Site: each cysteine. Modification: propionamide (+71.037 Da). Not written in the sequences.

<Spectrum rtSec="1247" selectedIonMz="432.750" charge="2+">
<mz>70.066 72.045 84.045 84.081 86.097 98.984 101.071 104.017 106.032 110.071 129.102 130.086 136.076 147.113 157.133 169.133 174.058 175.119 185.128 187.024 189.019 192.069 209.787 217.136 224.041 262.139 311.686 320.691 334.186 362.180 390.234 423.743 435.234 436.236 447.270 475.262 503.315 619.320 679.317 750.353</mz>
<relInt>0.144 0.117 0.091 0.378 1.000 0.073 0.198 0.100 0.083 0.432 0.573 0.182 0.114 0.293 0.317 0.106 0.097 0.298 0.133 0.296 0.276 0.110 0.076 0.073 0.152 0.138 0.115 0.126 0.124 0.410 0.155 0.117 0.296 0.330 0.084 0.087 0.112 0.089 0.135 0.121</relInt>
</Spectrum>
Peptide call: [Gln->pyro-Glu]-QLHLKDK, probability 99%
Calculated mass: 863.4865 Da
Matched intensity: 57%
Cleavages seen: 5 of 6
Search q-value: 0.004
Protein's organism: Mus musculus
Marked peaks:
L/I immonium	86.097
y1-H2O	129.102
H immonium	110.071
b3	362.180
K-NH3 immonium	84.081
y1	147.113
Q immonium	101.071
y1-NH3	130.086
y3	390.234
y2	262.139
y5++	320.691
a3	334.186
precursor-H2O++	423.743
y5-H2O++	311.686
y4	503.315
a1	84.045
b4	475.262
a4	447.270

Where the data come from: The analysed material came from Mus musculus. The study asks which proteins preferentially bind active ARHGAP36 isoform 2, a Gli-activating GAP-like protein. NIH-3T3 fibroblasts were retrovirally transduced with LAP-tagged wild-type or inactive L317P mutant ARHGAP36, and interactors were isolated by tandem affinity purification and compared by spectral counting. Cleavage enzyme: trypsin.